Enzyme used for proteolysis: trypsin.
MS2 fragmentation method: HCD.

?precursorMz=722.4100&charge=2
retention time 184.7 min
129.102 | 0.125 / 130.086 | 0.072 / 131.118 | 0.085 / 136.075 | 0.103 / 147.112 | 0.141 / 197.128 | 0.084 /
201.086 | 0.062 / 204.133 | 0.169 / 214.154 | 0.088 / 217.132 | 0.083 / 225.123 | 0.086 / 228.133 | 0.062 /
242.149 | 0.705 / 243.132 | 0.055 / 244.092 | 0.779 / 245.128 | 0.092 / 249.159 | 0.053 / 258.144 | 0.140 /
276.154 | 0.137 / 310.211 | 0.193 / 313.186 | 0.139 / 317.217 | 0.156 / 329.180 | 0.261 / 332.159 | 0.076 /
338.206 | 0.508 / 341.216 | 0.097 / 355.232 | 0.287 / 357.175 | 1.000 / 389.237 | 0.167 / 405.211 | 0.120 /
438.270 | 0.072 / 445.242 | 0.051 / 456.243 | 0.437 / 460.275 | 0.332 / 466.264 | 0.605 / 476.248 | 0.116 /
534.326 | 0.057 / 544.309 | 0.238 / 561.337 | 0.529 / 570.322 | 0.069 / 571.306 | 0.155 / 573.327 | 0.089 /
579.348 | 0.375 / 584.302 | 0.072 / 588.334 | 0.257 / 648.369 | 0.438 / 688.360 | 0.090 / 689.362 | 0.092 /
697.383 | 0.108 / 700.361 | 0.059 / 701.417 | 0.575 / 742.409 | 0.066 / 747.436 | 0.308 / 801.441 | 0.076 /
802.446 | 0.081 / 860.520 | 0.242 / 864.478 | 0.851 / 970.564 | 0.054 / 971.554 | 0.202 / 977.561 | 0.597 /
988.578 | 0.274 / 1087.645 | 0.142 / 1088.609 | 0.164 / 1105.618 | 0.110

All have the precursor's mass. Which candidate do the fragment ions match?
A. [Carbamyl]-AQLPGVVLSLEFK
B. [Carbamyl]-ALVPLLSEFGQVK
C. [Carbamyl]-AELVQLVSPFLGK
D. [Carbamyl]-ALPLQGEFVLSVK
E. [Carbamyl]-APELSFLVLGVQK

[Carbamyl]-AELVQLVSPFLGK (C). Count the b and y ions that match: 1 for A, 2 for B, 14 for C, 3 for D and 1 for E.

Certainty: very high
Marked peaks: 129.102: y1-H2O, 130.086: y1-NH3, 147.112: y1, 204.133: y2, 244.092: b2, 317.217: y3, 329.180: a3, 332.159: internal SPF, 341.216: internal LVQ, 357.175: b3, 445.242: internal SPFL, 456.243: b4, 544.309: y5-NH3, 561.337: y5, 584.302: b5, 648.369: y6, 697.383: b6, 747.436: y7, 860.520: y8, 970.564: y9-H2O, 971.554: y9-NH3, 988.578: y9, 1087.645: y10